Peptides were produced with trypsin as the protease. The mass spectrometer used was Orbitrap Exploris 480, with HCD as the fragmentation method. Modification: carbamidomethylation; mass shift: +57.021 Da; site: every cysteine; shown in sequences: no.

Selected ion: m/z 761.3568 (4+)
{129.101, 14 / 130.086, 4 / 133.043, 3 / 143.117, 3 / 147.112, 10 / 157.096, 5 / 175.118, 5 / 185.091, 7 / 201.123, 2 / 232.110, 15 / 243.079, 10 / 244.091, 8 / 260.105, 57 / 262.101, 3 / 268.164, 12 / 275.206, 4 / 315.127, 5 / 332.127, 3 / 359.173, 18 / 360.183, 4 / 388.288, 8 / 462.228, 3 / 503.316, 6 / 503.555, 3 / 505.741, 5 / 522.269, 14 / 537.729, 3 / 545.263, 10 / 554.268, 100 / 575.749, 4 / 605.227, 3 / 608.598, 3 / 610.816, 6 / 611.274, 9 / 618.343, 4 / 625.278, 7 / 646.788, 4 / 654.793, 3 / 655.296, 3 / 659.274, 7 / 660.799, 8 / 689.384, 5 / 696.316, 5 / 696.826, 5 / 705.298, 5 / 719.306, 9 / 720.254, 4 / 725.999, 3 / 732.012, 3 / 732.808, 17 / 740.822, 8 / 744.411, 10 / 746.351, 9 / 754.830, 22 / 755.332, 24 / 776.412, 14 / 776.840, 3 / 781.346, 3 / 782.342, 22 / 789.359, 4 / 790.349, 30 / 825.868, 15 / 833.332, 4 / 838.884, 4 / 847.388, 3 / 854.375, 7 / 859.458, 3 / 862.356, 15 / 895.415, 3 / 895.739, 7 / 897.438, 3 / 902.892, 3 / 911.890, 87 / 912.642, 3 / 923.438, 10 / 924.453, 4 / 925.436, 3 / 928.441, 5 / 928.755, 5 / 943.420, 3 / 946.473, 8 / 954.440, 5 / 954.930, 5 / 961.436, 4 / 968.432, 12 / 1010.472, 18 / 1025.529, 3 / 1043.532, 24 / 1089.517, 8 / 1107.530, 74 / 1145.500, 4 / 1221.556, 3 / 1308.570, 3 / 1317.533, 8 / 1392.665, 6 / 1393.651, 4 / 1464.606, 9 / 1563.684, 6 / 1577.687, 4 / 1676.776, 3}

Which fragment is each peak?
y1-H2O at 129.101; y1-NH3 at 130.086; imm C(cam) at 133.043; y1 at 147.112; internal PS-CO at 157.096; internal PS at 185.091; a2 at 232.110; internal DQ at 244.091; b2 at 260.105; y2 at 275.206; internal AAGD at 315.127; internal PSM(ox) at 332.127; b3 at 359.173; y3 at 388.288; y8^2 at 462.228; y4 at 503.316; b13^3 at 503.555; y9^2 at 505.741; y10-CH4SO^2 at 522.269; y10^2 at 554.268; y11^2 at 610.816; y5 at 618.343; b11^2 at 654.793; b11^2 M+1 at 655.296; y6 at 689.384; y13^2 at 696.826; b12^2 at 719.306; y21^3 at 746.351; b13^2 at 754.830; b13^2 M+1 at 755.332; y7 at 776.412; b14-H2O^2 at 781.346; b14^2 at 790.349; b15^2 at 825.868; b16^2 at 854.375; y25^3 at 895.415; b17-H2O^2 at 902.892; b17^2 at 911.890; y8 at 923.438; y26^3 at 928.441; y9-CH4SO at 946.473; b18^2 at 968.432; y9 at 1010.472; y10-CH4SO at 1043.532; y10-H2O at 1089.517; y10 at 1107.530; b11 at 1308.570; y13 at 1392.665

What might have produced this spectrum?
VCVFGDQHHLDEAAAGDIPSM(ox)SADDLKK, near certain

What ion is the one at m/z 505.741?
mz=505.741; ion=y9^2; description=the last 9 residues (SMSADDLKK), charge 2+

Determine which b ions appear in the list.
b2, b3, b11, b12, b13, b14, b15, b16, b17 and b18.